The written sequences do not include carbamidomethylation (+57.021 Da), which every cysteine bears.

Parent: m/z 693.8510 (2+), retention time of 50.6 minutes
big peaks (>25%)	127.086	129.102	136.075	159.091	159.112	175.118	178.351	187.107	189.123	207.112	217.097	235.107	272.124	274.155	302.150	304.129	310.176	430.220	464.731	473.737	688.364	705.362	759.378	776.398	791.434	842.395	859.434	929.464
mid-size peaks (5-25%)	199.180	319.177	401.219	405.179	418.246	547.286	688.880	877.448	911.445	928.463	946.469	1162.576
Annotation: y2 (189.123); b2 (319.177); b3 (418.246); b4 (547.286); b6 (705.362); b7 (776.398); b8 (877.448); b2-NH3 (302.150); b3-NH3 (401.219); b7-NH3 (759.378); b8-H2O (859.434); b8-H2O++ (430.220); b9-H2O (946.469); b9-H2O++ (473.737)
Peptide candidates:
1) K[+43.0058]FVESAATSFSVA | uncertain
2) [+43.0058]-KFVESAATSFSVA | uncertain
The fragments leave the site open.

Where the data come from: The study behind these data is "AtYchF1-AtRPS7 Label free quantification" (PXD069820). Species sampled: Arabidopsis thaliana. Total protein from 11-day-old whole seedlings, chloroform-methanol precipitation, urea lysis, DTT/iodoacetamide, overnight tryptic digestion, C18 desalting; label-free LC-MS/MS on an Orbitrap Fusion Lumos. Proteins were proteolysed with trypsin. These are HCD spectra acquired on Orbitrap Fusion Lumos.